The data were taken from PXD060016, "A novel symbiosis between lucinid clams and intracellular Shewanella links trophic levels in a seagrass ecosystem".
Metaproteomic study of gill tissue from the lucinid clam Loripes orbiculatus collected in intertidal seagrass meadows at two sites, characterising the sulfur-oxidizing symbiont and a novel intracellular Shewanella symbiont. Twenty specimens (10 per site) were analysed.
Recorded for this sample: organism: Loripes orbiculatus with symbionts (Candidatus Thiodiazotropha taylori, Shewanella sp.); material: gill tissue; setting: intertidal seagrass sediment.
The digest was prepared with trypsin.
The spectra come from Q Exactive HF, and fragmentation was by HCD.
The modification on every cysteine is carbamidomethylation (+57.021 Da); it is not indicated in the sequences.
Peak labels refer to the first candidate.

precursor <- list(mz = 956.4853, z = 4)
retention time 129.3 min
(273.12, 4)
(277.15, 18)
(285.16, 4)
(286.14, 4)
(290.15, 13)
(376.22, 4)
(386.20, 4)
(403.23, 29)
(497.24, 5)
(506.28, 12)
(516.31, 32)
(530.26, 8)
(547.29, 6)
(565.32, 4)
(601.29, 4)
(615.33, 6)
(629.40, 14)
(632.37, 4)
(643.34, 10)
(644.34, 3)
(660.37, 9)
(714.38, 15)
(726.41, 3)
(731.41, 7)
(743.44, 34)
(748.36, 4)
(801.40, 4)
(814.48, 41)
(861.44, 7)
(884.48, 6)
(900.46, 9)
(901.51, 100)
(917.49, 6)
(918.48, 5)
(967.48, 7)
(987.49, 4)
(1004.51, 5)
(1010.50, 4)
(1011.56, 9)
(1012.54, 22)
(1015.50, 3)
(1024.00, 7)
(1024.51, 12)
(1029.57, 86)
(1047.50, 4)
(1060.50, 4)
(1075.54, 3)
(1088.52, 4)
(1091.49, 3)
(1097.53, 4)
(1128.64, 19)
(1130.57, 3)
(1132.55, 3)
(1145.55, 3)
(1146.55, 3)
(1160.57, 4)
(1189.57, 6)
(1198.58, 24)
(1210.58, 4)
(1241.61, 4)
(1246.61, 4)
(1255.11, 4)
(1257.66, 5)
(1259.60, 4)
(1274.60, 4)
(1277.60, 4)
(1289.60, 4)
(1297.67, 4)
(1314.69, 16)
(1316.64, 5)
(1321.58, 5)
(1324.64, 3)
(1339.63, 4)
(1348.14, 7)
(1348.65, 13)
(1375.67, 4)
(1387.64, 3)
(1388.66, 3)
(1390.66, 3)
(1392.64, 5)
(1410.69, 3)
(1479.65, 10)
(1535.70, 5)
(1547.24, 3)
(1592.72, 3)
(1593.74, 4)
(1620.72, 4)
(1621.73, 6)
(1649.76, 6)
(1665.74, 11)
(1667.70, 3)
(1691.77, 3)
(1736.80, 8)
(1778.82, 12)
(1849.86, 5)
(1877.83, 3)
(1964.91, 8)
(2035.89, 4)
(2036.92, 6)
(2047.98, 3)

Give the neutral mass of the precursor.
M = (m/z − 1.00728) × 4 = 3821.912 Da.

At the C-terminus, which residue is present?
R (arginine).

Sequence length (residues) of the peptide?
The peptide is 34 residues long.

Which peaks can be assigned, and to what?
290.15 y2, 403.23 y3, 516.31 y4, 629.40 y5, 743.44 y6, 814.48 y7, 901.51 y8, 1029.57 y9, 1128.64 y10, 1257.66 y11, 1314.69 y12, 714.38 y13++, 277.15 b2, 376.22 b3, 547.29 b5, 660.37 b6, 731.41 b7, 917.49 b8, 1004.51 b9, 1075.54 b10, 1535.70 b14, 967.48 b17++, 1024.00 b18++, 1097.53 b19++, 1198.58 b21++, 1255.11 b22++, 1348.14 b24++, 273.12 y2-NH3, 386.20 y3-NH3, 726.41 y6-NH3, 884.48 y8-NH3, 1011.56 y9-H2O, 1012.54 y9-NH3, 506.28 y9-H2O++, 1297.67 y12-NH3, 530.26 b5-NH3, 643.34 b6-NH3, 900.46 b8-NH3, 987.49 b9-NH3, 1015.50 b18-NH3++, 1088.52 b19-H2O++, 1132.55 b20-NH3++, 1189.57 b21-H2O++, 1246.61 b22-NH3++, 1274.60 b23-H2O++, 1339.63 b24-NH3++, 1388.66 b25-H2O++, 632.37 a6, 285.16 int GNL, 286.14 int DIG, 1024.51 b18++ M+1, 1348.65 b24++ M+1

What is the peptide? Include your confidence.
1. LYVGNLAWSATEDDIRELFSDIGEVQSANLILDR 0.99

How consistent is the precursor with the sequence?
The error is +0.2 ppm, given a calculated m/z of 956.4851.

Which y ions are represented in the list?
y2, y3, y4, y5, y6, y7, y8, y9, y10, y11, y12 and y13.